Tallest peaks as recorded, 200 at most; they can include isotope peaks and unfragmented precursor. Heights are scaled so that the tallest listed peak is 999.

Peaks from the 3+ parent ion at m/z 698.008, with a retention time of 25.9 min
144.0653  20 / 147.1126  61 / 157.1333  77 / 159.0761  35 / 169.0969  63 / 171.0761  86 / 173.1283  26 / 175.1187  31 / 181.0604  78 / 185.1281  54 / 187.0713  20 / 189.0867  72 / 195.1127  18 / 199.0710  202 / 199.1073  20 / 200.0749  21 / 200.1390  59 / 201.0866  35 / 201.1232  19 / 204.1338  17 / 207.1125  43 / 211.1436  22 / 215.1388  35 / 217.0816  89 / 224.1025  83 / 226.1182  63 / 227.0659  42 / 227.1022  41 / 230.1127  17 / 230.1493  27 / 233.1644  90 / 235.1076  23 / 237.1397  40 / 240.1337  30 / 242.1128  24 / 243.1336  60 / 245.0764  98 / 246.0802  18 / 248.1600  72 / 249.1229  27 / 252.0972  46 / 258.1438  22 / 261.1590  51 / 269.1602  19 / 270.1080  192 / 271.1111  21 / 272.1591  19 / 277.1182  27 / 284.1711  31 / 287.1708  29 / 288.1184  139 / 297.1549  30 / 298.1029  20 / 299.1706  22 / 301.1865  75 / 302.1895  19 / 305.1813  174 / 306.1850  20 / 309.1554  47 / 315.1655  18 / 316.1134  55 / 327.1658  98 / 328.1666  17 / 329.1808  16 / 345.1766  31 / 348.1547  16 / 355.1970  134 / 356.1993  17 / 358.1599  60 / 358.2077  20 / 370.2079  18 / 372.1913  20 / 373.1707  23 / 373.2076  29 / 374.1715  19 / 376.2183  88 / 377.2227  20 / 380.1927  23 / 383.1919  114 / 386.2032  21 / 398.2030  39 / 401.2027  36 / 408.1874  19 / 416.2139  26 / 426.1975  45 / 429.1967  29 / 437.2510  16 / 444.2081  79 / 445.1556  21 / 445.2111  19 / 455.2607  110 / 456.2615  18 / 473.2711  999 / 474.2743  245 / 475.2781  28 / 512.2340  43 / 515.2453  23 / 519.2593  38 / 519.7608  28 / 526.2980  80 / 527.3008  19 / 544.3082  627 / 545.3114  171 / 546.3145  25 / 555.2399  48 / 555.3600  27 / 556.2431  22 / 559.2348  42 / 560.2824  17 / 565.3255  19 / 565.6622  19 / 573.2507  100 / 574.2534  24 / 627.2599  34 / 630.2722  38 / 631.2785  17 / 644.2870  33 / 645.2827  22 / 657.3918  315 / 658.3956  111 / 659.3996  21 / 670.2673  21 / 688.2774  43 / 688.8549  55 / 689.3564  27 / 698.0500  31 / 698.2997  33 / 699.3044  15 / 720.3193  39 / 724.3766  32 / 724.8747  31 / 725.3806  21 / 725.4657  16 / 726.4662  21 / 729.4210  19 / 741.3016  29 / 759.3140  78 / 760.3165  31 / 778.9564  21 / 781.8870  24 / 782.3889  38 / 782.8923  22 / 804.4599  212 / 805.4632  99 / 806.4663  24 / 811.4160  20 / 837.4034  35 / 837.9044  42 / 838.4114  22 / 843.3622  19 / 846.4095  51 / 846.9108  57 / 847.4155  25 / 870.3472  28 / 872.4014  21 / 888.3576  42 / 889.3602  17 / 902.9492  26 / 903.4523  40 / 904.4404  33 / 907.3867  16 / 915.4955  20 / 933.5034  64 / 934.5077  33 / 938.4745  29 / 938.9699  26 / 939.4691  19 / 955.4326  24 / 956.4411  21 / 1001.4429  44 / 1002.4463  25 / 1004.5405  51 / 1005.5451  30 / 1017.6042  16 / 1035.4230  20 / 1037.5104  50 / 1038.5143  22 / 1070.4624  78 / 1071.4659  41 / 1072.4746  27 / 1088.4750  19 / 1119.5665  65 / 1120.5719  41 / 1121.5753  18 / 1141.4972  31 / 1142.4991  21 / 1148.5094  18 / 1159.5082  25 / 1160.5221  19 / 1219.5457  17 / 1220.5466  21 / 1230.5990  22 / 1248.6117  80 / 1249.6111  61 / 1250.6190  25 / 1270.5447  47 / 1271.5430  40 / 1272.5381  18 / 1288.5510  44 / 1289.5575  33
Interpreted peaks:
147.1126 y1 +K
248.1600 y2 +T
305.1813 y3 +G
376.2183 y4 +A
473.2711 y5 +P
237.1397 y5++
544.3082 y6 +A
657.3918 y7 +L
804.4599 y8 +F
933.5034 y9 +E
1004.5405 y10 +A
1119.5665 y11 +D
560.2824 y11++
1248.6117 y12 +E
688.8549 y13++ +K
724.3766 y14++ +A
781.8870 y15++ +D
846.4095 y16++ +E
902.9492 y17++ +L
938.4745 y18++ +A
217.0816 b2 +ES
288.1184 b3 +A
401.2027 b4 +L
1088.4750 b10
1159.5082 b11 +A
1288.5510 b12 +E
230.1493 y2-H2O
287.1708 y3-H2O
358.2077 y4-H2O
455.2607 y5-H2O
526.2980 y6-H2O
915.4955 y9-H2O
1230.5990 y12-H2O
837.4034 y16-H2O++
199.0710 b2-H2O
270.1080 b3-H2O
383.1919 b4-H2O
512.2340 b5-H2O
627.2599 b6-H2O
955.4326 b9-H2O
1070.4624 b10-H2O
1141.4972 b11-H2O
1270.5447 b12-H2O
189.0867 a2
373.2076 a4
157.1333 AL-CO internal
159.0761 SA internal
169.0969 AP internal
185.1281 AL internal
187.0713 DA internal
200.1390 AK internal
201.0866 AE internal
215.1388 LE-CO internal
226.1182 PAG internal
227.0659 ED-H2O internal
230.1127 AGT internal
233.1644 FL-CO internal
240.1337 APA internal
243.1336 LE internal
245.0764 ED internal
249.1229 EF-CO internal
258.1438 KE internal
261.1590 FL internal
272.1591 SAL internal
277.1182 EF internal
297.1549 APAG internal
298.1029 EDA-H2O internal
315.1655 DAK internal
316.1134 EDA internal
327.1658 PAGT internal
329.1808 AKE internal
348.1547 AEF internal
358.1599 LED internal
373.1707 KED internal
429.1967 ALED internal
444.2081 EDAK internal
445.1556 EDAE internal
200.0749 b2-H2O 13C
246.0802 ED internal 13C
271.1111 b3-H2O 13C
306.1850 y3 13C
328.1666 PAGT internal 13C
377.2227 y4 13C
445.2111 EDAK internal 13C
456.2615 y5-H2O 13C
474.2743 y5 13C
475.2781 y5 13C2
527.3008 y6-H2O 13C
545.3114 y6 13C
546.3145 y6 13C2
658.3956 y7 13C
659.3996 y7 13C2
689.3564 y13++ 13C
724.8747 y14++ 13C
725.3806 y14++ 13C2
782.3889 y15++ 13C
782.8923 y15++ 13C2
805.4632 y8 13C
806.4663 y8 13C2
837.9044 y16-H2O++ 13C
838.4114 y16-H2O++ 13C2
846.9108 y16++ 13C
847.4155 y16++ 13C2
903.4523 y17++ 13C
934.5077 y9 13C
938.9699 y18++ 13C
939.4691 y18++ 13C2
956.4411 b9-H2O 13C
1005.5451 y10 13C
1071.4659 b10-H2O 13C
1072.4746 b10-H2O 13C2
1120.5719 y11 13C
1121.5753 y11 13C2
1142.4991 b11-H2O 13C
1249.6111 y12 13C
1250.6190 y12 13C2
1271.5430 b12-H2O 13C
1272.5381 b12-H2O 13C2
1289.5575 b12 13C
Ranking:
#1 ESALEDAKEDAEFLAPAGTK [confident]
Mods: none
From protein: Outer membrane efflux protein (Cthe_1764, A3DGA6)
Residues: 57-76
Taxon: Acetivibrio thermocellus
Precursor neutral mass: 2091.002 Da
Order not fixed by the main ion series: E1-S2

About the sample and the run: Protein digestion was performed with trypsin. Spectra were recorded on Q Exactive using HCD fragmentation.